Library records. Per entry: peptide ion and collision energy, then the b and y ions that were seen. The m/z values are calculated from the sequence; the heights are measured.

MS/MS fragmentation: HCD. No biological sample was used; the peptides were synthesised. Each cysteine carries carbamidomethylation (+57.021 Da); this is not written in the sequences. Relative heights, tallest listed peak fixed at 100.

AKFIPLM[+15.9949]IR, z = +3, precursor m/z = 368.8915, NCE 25
-----
435.238;100 y3
323.191;63 y5 2+
460.292;53 b4
548.323;35 y4
288.203;33 y2
645.375;30 y5
557.345;27 b5
200.139;14 b2
175.119;13 y1
347.208;13 b3
279.176;9 b5 2+
670.429;8 b6
218.123;2 y3 2+
517.315;2 y8 2+
-----

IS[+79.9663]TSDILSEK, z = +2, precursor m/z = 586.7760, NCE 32
-----
363.187;100 y3
476.271;85 y4
791.415;73 y7
892.462;56 y8
589.356;53 y5
704.383;40 y6
1059.461;31 y9
147.113;30 y1
281.090;22 b2
276.155;19 y2
584.196;3 b5
396.211;2 y7 2+
-----

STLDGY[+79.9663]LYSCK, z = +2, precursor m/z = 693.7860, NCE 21
-----
599.746;100 y9 2+
1085.401;88 y8
970.374;57 y7
1198.485;29 y9
189.087;27 b2
417.198;23 b4
394.175;22 y3
670.323;16 y5
557.239;14 y4
650.270;12 y10 2+
913.353;11 y6
302.171;7 b3
717.249;7 b6
830.333;7 b7
993.396;7 b8
147.113;5 y1
307.143;5 y2
474.219;2 b5
543.204;2 y8 2+
-----

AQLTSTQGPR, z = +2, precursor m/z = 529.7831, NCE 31
-----
859.463;100 y8
746.379;76 y7
200.103;71 b2
645.331;35 y6
313.187;11 b3
558.299;10 y5
329.193;9 y3
457.252;6 y4
414.235;5 b4
175.119;2 y1
272.172;2 y2
-----

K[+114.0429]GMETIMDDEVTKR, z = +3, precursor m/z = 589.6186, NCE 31
-----
862.427;100 y7
993.467;76 y8
774.381;60 b6
661.297;58 b5
747.400;48 y6
497.237;45 y8 2+
404.262;43 y3
503.330;39 y4
762.855;39 y13 2+
632.373;34 y5
374.203;28 y6 2+
431.717;24 y7 2+
604.303;22 y10 2+
175.119;20 y1
668.824;19 y11 2+
734.345;18 y12 2+
560.250;17 b4
431.207;14 b3
553.779;10 y9 2+
316.690;9 y5 2+
252.169;8 y4 2+
303.214;8 y2
300.167;7 b2
1106.551;7 y9
905.422;5 b7
1207.599;4 y10
331.152;3 b5 2+
1020.449;3 b8
1135.476;3 b9
387.694;2 b6 2+
568.242;2 b9 2+
1264.518;2 b10
202.634;1 y3 2+
453.215;1 b7 2+
510.728;1 b8 2+
-----

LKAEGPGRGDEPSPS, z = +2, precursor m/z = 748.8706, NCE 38
-----
203.103;100 y2
1255.555;51 y13
1055.475;35 y11
242.186;17 b2
998.454;17 y10
981.511;16 b10
1184.518;16 y12
1110.554;14 b11
313.223;11 b3
1294.639;9 b13
290.135;6 y3
387.187;5 y4
692.329;5 y14 2+
555.781;4 b11 2+
442.266;3 b4
604.307;3 b12 2+
647.823;3 b13 2+
809.463;2 b8
901.401;2 y9
844.380;1 y8
1207.607;1 b12
1383.650;1 y14
-----

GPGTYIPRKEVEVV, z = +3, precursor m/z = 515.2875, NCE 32
-----
695.390;100 y12 2+
118.086;45 y1
155.081;44 b2
217.155;23 y2
955.557;22 y8
664.354;17 b12 2+
212.103;14 b3
616.356;13 y10 2+
666.880;12 y11 2+
313.151;9 b4
478.282;7 y8 2+
534.824;7 y9 2+
476.214;5 b5
599.833;5 b11 2+
550.298;4 b10 2+
589.298;3 b6
1068.641;2 y9
743.917;1 y13 2+
1231.704;1 y10
-----

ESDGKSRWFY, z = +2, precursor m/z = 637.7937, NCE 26
-----
758.362;100 y5
547.257;79 b9 2+
573.272;76 y9 2+
472.243;71 y7 2+
529.756;66 y8 2+
943.478;45 y7
1058.505;32 y8
329.150;24 y2
946.438;24 b8
182.081;18 y1
473.723;18 b8 2+
671.330;16 y4
760.358;16 b7
886.457;16 y6
1093.506;13 b9
217.082;11 b2
332.109;8 b3
389.130;5 b4
443.732;5 y6 2+
515.229;5 y3
517.225;5 b5
604.257;5 b6
-----

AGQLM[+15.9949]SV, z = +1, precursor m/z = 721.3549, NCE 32
-----
257.124;100 b3
352.154;52 y3
370.208;41 b4
517.244;16 b5
465.238;15 y4
129.066;11 b2
604.276;6 b6
205.118;3 y2
-----

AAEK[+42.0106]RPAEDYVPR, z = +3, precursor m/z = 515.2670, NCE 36
-----
701.360;100 y11 2+
636.838;66 y10 2+
534.303;44 y4
736.878;44 y12 2+
946.463;27 y8
272.172;24 y2
143.081;21 b2
551.786;21 y9 2+
649.330;16 y5
371.240;10 y3
175.119;9 y1
778.373;8 y6
473.735;4 y8 2+
849.410;4 y7
598.331;3 b5
1010.490;3 b9
348.195;2 b6 2+
695.383;2 b6
272.124;1 b3
-----

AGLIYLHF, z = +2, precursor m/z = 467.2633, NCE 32
-----
303.145;100 y2
579.293;41 y4
692.377;31 y5
242.150;24 b3
416.229;24 y3
129.066;8 b2
862.482;7 y7
805.461;4 y6
166.086;3 y1
346.692;2 y5 2+
355.234;1 b4
518.297;1 b5
-----

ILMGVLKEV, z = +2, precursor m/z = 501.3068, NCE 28
-----
775.438;100 y7
227.175;70 b2
644.398;47 y6
888.522;24 y8
375.224;22 y3
488.308;16 y4
388.223;9 y7 2+
118.086;7 y1
587.376;6 y5
514.306;5 b5
884.527;5 b8
627.390;3 b6
247.129;2 y2
358.216;2 b3
415.237;2 b4
444.765;2 y8 2+
-----